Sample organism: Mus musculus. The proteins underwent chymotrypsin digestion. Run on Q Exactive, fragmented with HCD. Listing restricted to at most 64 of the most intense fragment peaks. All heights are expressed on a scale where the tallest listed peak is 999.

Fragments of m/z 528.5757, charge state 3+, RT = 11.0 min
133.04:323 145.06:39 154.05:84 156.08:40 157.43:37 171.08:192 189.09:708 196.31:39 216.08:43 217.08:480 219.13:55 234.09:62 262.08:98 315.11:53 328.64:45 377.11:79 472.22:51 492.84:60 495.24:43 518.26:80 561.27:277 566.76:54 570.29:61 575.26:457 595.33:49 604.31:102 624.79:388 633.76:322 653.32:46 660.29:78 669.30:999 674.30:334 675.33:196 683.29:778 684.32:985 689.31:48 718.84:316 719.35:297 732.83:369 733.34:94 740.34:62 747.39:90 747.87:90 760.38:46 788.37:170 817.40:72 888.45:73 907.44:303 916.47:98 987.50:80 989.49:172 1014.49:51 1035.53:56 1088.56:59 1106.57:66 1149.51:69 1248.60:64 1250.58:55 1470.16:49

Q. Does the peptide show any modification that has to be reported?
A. Reportable modification: yes; carbamidomethylation on C3 and carbamidomethylation on C7.

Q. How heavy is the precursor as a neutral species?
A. (m/z − 1.00728) × 3 = 1582.705 Da.

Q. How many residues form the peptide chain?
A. 14 residues in total.

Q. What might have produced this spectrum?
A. SEC(cam)TAKC(cam)GERSVVT (high)

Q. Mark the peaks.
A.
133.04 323 imm. C(cam)
145.06 39 unassigned
154.05 84 unassigned
156.08 40 unassigned
157.43 37 unassigned
171.08 192 unassigned
189.09 708 a2
196.31 39 unassigned
216.08 43 unassigned
217.08 480 b2
219.13 55 y2
234.09 62 internal C(cam)T-CO
262.08 98 internal C(cam)T
315.11 53 unassigned
328.64 45 unassigned
377.11 79 b3
472.22 51 unassigned
492.84 60 unassigned
495.24 43 unassigned
518.26 80 y9++
561.27 277 unassigned
566.76 54 unassigned
570.29 61 unassigned
575.26 457 unassigned
595.33 49 unassigned
604.31 102 y11++
624.79 388 unassigned
633.76 322 b11++
653.32 46 unassigned
660.29 78 unassigned
669.30 999 unassigned
674.30 334 b12-H2O++
675.33 196 y12-H2O++
683.29 778 b12++
684.32 985 y12++
689.31 48 unassigned
718.84 316 unassigned
719.35 297 unassigned
732.83 369 b13++
733.34 94 unassigned
740.34 62 y13-NH3++
747.39 90 y7
747.87 90 unassigned
760.38 46 unassigned
788.37 170 unassigned
817.40 72 unassigned
888.45 73 unassigned
907.44 303 y8
916.47 98 unassigned
987.50 80 unassigned
989.49 172 unassigned
1014.49 51 unassigned
1035.53 56 y9
1088.56 59 y10-H2O
1106.57 66 y10
1149.51 69 unassigned
1248.60 64 unassigned
1250.58 55 unassigned
1470.16 49 unassigned

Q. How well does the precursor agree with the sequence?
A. Calc. m/z 528.5766, error -1.7 ppm.

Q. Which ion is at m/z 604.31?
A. Peak at m/z 604.31, assigned y11++: the last 11 residues (TAKCGERSVVT), charge 2+.

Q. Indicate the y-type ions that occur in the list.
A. y2, y7, y8, y9, y10, y11 and y12.